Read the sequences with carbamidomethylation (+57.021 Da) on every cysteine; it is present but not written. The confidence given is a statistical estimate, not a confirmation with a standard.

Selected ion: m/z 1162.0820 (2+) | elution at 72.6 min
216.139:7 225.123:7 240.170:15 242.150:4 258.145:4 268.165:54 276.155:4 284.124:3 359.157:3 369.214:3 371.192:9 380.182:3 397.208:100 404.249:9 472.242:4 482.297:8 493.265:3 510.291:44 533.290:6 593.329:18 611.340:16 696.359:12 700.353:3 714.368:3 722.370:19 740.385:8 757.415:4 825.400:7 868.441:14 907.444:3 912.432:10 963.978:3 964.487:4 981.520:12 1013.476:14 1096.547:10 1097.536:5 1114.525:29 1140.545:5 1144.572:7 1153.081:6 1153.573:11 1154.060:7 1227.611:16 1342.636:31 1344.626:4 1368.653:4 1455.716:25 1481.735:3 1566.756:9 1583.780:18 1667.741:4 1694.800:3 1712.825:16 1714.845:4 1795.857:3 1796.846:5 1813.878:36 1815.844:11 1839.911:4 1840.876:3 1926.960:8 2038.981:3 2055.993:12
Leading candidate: [Delta:H(2)C(2)]-IQEITEQLDITTSEYEKEK (80%)
Neutral mass: 2322.149 Da
Peak assignments:
a2	240.170
internal-QL	242.150
y2-18	258.145
b2	268.165
y2	276.155
internal-TEQ	359.157
a3	369.214
internal-QEI	371.192
b3-17	380.182
b3	397.208
y3	404.249
internal-QEIT	472.242
a4	482.297
b4-17	493.265
b4	510.291
y4	533.290
b5-18	593.329
b5	611.340
y5	696.359
b6-18	722.370
b6	740.385
y6	825.400
b7	868.441
y15(2+)	907.444
y7	912.432
y16(2+)	963.978
b8-17	964.487
b8	981.520
y8	1013.476
b9	1096.547
y9	1114.525
precursor-18(2+)	1153.081
precursor-17(2+)	1153.573
y10	1227.611
y11	1342.636
y12	1455.716
b13-17	1481.735
y13-17	1566.756
y13	1583.780
y14-18	1694.800
y14	1712.825
y15-18	1795.857
y15-17	1796.846
y15	1813.878
y16	1926.960
y17-17	2038.981
y17	2055.993

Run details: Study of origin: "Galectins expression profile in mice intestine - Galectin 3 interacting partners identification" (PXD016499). Source organism: Mus musculus. The peptides come from proteins digested with trypsin. Fragmentation method: HCD.